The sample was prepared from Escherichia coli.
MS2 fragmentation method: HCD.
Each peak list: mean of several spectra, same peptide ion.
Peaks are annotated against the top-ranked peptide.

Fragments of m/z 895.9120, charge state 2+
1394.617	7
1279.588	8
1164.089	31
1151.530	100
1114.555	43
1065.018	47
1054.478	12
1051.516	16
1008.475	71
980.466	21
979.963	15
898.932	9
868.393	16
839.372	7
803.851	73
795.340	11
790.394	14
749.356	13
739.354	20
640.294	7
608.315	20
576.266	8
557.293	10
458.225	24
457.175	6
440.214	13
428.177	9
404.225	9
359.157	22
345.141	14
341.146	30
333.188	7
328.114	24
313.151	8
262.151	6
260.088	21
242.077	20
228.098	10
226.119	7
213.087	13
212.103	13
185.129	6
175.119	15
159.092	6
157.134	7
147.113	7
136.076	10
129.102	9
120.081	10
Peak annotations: 120.081 -> Imm-F, 157.134 -> a2, 159.092 -> Imm-W, 175.119 -> y1, 185.129 -> b2, 262.151 -> y2, 328.114 -> internal PDD, 333.188 -> y3, 341.146 -> internal DQP, 404.225 -> y4, 576.266 -> y10 2+, 608.315 -> y6, 640.294 -> b6, 739.354 -> y7, 795.340 -> y14-NH3 2+, 803.851 -> y14 2+, 839.372 -> y15 2+, 868.393 -> y8, 1054.478 -> y9, 1151.530 -> y10, 1279.588 -> y11, 1394.617 -> y12
Match: LAPDDQPWEMGFAASR (99%)
Calculated mass: 1789.8094 Da
Matched intensity: 45%
Order not fixed by the main ion series: P3-D4, G11-F12